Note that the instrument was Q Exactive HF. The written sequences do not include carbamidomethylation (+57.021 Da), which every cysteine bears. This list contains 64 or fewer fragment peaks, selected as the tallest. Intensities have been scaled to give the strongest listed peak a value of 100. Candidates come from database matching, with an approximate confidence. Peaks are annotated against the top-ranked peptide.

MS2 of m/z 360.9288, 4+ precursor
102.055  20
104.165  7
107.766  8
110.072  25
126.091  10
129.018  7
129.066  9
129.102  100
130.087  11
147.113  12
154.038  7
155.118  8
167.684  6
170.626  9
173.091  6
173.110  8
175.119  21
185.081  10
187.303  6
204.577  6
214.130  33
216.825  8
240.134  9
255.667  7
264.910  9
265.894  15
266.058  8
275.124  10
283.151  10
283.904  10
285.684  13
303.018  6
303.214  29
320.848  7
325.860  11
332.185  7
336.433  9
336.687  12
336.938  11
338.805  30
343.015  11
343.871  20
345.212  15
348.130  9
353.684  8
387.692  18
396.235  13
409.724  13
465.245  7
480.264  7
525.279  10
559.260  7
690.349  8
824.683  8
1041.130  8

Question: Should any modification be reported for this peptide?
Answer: Yes, the peptide has phosphorylation on S3.

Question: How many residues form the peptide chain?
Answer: Residue count: 12.

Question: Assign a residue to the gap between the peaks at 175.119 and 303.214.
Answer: The step is 128.095; lysine (K) has residue mass 128.095 and matches it.

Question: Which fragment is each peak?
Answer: y1 175.119 | y2 303.214 | y6 690.349 | y7++ 409.724 | y9++++ 265.894 | b2 214.130 | y8-H2O++ 465.245 | b3-H3PO4 283.151 | b4-H3PO4 396.235 | b5-H3PO4 525.279 | p-H3PO4++++ 336.433 | E immonium 102.055 | p-H3PO4++++ isotope 336.687 | p-H3PO4++++ 2nd isotope 336.938

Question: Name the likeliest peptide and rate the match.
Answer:
#1 RGS[Phospho]LEKSQGDKR (prob. 98%)